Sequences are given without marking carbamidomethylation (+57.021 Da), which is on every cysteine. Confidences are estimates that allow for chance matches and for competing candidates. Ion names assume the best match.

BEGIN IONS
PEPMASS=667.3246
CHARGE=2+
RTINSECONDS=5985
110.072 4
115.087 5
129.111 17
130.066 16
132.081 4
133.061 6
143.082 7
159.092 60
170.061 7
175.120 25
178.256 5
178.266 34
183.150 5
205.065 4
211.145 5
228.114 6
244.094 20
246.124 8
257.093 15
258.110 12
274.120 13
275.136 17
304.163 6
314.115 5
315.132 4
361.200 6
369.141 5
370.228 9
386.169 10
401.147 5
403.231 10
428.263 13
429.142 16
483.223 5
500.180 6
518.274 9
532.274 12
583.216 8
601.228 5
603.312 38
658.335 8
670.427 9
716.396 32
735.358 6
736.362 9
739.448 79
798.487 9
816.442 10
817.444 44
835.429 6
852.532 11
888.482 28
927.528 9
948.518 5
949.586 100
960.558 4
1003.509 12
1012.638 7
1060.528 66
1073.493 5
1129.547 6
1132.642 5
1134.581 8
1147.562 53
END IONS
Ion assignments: 175.120 is y1 | 304.163 is y2 | 403.231 is y3 | 532.274 is y4 | 603.312 is y5 | 716.396 is y6 | 817.444 is y7 | 888.482 is y8 | 1003.509 is y9 | 1060.528 is y10 | 1147.562 is y11 | 274.120 is b2 | 1129.547 is y11-18 | 246.124 is a2 | 244.094 is GDA internal | 159.092 is immonium W
Best match: WSGDATLAEVER (0.99)
PTMs: none | Formula: C57H88N16O21 | Theoretical neutral mass: 1332.6310 Da | Error: +2.7 ppm | Matched intensity: 43% | Measured neutral mass: 1332.635 Da | Specificity: one end was not made by the enzyme | Residues whose order the peaks leave open: none

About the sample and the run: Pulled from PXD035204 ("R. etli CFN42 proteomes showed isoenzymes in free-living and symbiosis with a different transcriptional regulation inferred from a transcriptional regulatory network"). Species of origin: Rhizobium etli CFN 42. The sample: strain: CFN42; material: bacteroids from root nodules; setting: symbiosis with Phaseolus vulgaris; time: 18 days post-inoculation. The digestion used trypsin. Fragmentation by HCD; spectra measured on LTQ.